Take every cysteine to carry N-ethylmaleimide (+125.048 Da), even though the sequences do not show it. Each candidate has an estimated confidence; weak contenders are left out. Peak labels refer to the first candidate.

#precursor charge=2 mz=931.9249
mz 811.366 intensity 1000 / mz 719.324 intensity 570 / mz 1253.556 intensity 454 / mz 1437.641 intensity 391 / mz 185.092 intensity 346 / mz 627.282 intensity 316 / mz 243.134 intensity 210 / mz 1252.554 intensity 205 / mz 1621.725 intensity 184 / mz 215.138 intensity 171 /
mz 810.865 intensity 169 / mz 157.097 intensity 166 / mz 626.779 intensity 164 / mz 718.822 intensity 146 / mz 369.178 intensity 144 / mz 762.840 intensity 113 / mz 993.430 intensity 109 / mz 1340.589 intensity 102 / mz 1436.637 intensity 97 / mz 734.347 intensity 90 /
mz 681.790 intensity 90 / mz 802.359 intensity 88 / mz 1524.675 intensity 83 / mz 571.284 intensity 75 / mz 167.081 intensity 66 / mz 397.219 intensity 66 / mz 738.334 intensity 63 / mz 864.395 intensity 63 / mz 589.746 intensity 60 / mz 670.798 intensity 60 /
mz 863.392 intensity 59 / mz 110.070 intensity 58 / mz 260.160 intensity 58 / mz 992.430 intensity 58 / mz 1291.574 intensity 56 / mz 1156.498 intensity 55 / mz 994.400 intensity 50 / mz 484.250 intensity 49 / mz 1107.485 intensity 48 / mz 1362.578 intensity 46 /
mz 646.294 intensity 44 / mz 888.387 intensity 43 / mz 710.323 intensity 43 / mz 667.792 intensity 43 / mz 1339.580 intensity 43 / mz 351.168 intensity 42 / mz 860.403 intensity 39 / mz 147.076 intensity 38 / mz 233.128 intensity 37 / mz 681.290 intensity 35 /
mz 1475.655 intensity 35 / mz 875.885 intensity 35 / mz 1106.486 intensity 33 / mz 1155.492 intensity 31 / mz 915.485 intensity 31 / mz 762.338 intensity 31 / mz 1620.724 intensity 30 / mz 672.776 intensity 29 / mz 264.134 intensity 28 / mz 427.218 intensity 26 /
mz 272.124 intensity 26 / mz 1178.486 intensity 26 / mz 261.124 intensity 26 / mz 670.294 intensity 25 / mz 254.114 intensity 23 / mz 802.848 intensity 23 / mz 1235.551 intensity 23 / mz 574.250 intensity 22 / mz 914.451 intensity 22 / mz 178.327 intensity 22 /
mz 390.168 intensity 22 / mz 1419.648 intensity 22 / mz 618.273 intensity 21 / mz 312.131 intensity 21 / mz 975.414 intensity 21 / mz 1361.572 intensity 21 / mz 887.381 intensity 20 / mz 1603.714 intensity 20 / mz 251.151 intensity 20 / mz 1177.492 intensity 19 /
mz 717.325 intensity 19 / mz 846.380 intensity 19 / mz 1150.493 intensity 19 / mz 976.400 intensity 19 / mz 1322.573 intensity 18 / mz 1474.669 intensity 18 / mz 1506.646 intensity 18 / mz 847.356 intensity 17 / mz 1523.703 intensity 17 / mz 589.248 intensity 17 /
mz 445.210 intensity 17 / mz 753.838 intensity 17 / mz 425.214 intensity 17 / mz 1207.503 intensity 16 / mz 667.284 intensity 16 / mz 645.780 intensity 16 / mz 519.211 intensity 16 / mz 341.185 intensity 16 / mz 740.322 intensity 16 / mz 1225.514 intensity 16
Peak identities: 110.07 = H immonium | 147.08 = y(1) | 215.14 = a(2) | 243.13 = b(2) | 254.11 = int. SPS-H2O | 260.16 = y(2) | 272.12 = int. SPS | 312.13 = int. SSH | 369.18 = int. PSPS | 390.17 = int. PYE | 397.22 = y(3) | 425.21 = int. SSHL | 427.22 = b(4) | 445.21 = int. PSPY | 484.25 = y(4) | 519.21 = int. PYEE | 571.28 = y(5) | 574.25 = int. PSPYE | 618.27 = y(10)-NH3^2 | 626.78 = y(10)^2 | 670.29 = y(11)^2 | 717.33 = y(6)-NH3 | 718.82 = y(12)^2 | 734.35 = y(6) | 762.34 = y(13)^2 | 802.36 = b(14)^2 | 810.87 = y(14)^2 | 863.39 = y(7) | 864.40 = y(7) iso1 | 975.41 = y(8)-NH3 | 992.43 = y(8) | 1155.49 = y(9) | 1252.55 = y(10) | 1322.57 = y(11)-NH3 | 1339.58 = y(11) | 1361.57 = b(12)-H2O | 1436.64 = y(12) | 1506.65 = y(13)-NH3 | 1603.71 = b(14) | 1620.72 = y(14)
First choice: IEPSPSPYEEYSSHLQ (0.99)
Modifications: none
Chemical formula: C83H119N19O30
Calculated monoisotopic mass: 1861.8370 Da
Mass error: -1.0 ppm
Matched intensity: 32%
From protein: Small ribosomal subunit protein uS5 (FGENESH: predicted gene_3.548, A0A061AXW8)
Observed mass: 1861.835 Da
Order not fixed by the main ion series: I1-E2

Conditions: Species listed for the study: Yarrowia lipolytica and Rhodotorula toruloides. Conditions of this sample: strain: IFO0880; material: cells; method: label-free data-dependent acquisition, Orbitrap Fusion Lumos. Proteolytic enzyme: trypsin. The method of fragmentation was HCD.